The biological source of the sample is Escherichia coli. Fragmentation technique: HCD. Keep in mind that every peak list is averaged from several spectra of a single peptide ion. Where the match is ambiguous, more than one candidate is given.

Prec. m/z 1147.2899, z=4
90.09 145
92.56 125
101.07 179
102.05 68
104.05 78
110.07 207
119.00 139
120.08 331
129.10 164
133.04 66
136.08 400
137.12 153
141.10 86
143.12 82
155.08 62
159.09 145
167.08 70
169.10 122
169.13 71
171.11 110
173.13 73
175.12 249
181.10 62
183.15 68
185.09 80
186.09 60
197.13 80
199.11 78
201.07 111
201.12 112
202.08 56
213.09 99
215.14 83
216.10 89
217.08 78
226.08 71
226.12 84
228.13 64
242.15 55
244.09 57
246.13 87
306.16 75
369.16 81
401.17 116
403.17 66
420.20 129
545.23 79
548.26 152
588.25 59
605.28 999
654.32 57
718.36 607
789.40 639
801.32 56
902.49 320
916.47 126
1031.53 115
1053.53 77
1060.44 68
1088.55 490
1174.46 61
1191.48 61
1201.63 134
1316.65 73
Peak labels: 605.28 is y5 | 789.40 is y7 | 718.36 is y6 | 1088.55 is y10 | 902.49 is y8 | 175.12 is y1 | 101.07 is Q immonium | 548.26 is y4 | 1201.63 is y11 | 420.20 is y3 | 401.17 is PSTD internal | 1031.53 is y9 | 201.12 is SL internal | 201.07 is PC internal | 171.11 is LG internal | 216.10 is NT internal | 143.12 is LG-28 internal | 197.13 is PV internal | 185.09 is PS internal | 545.23 is b5 | 104.05 is M immonium | 217.08 is TD internal | 306.16 is y2 | 173.13 is SL-28 internal | 1316.65 is y12 | 169.13 is PV-28 internal | 167.08 is PS-18 internal | 1060.44 is b9 | 102.05 is E immonium | 403.17 is y3-17 | 133.04 is C(cam) immonium | 228.13 is IN internal | 155.08 is GP internal | 1191.48 is b10 | 1174.46 is b10-17 | 186.09 is GQ internal | 588.25 is y5-17 | 244.09 is ADG internal | 654.32 is PVERGD internal | 801.32 is b7-17 | 202.08 is b2 | 242.15 is ALG internal
Likeliest peptide: SNQNTC[Carbamidomethyl]INQMPCVSLGEPVERGDVLADGPSTDLGELALGQNMR, probability 0.90
Explained intensity: 68%
Bond coverage: 16 of 42
From protein: DNA-directed RNA polymerase subunit beta (rpoB, P0A8V2)
Location: 759-801
Species: Escherichia coli
Order not shown by the fragments: S1-N2, Q3-T5, C6-Q9, P11-T31